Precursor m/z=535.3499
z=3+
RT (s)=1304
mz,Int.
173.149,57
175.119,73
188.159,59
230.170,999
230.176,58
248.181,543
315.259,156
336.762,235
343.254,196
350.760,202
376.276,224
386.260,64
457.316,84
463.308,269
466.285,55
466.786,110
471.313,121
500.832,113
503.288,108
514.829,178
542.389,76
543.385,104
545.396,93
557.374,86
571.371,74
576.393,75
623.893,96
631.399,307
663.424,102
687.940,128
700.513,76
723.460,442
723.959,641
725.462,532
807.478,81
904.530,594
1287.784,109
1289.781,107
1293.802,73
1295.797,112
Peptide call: [+229.1629]-IK[+229.1629]PGSSISK[+229.1629]
Match confidence: confident
Molecular formula: C64[13C]12H133N14[15N]3O19
Calculated mass: 1603.0277 Da
Precursor mass error: +0.1 ppm
Matched intensity: 47%
Cleavages seen: 7 of 8
Protein match: RNA helicase (Mov10, A6K3P8)
Protein positions: 93-101
Peak annotations:
| m/z | ion |
|---|---|
| 376.276 | y1 |
| 463.308 | y2 |
| 576.393 | y3 |
| 663.424 | y4 |
| 807.478 | y6 |
| 904.530 | y7 |
| 631.399 | y8(2+) |
| 343.254 | b1 |
| 700.513 | b2 |
| 350.760 | b2(2+) |
| 471.313 | b5(2+) |
| 514.829 | b6(2+) |
| 571.371 | b7(2+) |
| 315.259 | a1 |
| 230.170 | intact tag |

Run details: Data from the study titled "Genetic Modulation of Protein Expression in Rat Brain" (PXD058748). Sampled organism(s): Rattus norvegicus. Conditions of this sample: material: whole brain. The digesting enzyme was trypsin. Instrument: Orbitrap Fusion (fragmentation by HCD).